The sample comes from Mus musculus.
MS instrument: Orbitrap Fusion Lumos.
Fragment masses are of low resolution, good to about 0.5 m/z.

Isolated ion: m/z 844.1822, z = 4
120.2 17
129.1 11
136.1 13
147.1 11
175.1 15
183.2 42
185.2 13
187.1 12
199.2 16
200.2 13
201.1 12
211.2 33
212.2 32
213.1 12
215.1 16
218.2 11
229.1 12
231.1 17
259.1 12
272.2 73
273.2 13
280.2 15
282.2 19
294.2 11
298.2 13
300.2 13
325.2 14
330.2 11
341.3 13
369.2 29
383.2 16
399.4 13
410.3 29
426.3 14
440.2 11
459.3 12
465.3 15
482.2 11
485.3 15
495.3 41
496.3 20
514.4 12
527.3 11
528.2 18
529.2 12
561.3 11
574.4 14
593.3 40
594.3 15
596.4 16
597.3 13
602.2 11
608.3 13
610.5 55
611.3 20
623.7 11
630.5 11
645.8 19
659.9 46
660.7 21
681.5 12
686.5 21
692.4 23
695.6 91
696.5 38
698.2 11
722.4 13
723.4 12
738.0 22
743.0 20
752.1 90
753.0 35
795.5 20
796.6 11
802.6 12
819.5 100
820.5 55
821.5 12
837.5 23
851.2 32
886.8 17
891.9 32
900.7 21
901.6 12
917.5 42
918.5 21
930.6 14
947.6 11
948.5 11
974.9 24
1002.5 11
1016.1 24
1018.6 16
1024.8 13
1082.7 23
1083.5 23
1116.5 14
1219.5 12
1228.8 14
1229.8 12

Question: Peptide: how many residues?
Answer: Residues: 31.

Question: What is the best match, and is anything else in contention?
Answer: ELPSRPDGVMHVALPTVFTPLAQPNLPGS[+79.9663]PR
Reliability: almost certain, 99%

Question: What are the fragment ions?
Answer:
ion	m/z
y1	175.1
y2	272.2
y4	496.3
y5	593.3
y8	917.5
y10	1116.5
y15++	837.5
b7	795.5
b10	1082.7
b11++	610.5
b12++	659.9
b13++	695.6
b14++	752.1
b16++	851.2
b17++	900.7
b19++	1024.8
y3-H3PO4	341.3
y5-H3PO4	495.3
y6-H3PO4	608.3
y7-H3PO4	722.4
y9-H3PO4	947.6
y10-H3PO4	1018.6
y12-H3PO4	1228.8
imm. F	120.2
y5 iso1	594.3
b7 iso1	796.6
y8 iso1	918.5

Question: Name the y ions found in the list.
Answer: y1, y2, y4, y5, y8, y10 and y15.

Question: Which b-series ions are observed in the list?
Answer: b7, b10, b11, b12, b13, b14, b16, b17 and b19.

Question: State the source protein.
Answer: von Willebrand factor A domain-containing protein 5B2 (Vwa5b2, Q3UR50), residues 139 to 169.

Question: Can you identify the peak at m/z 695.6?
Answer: The peak at m/z 695.6 is assigned to b13++, which represents the first 13 residues (ELPSRPDGVMHVA), charge 2+.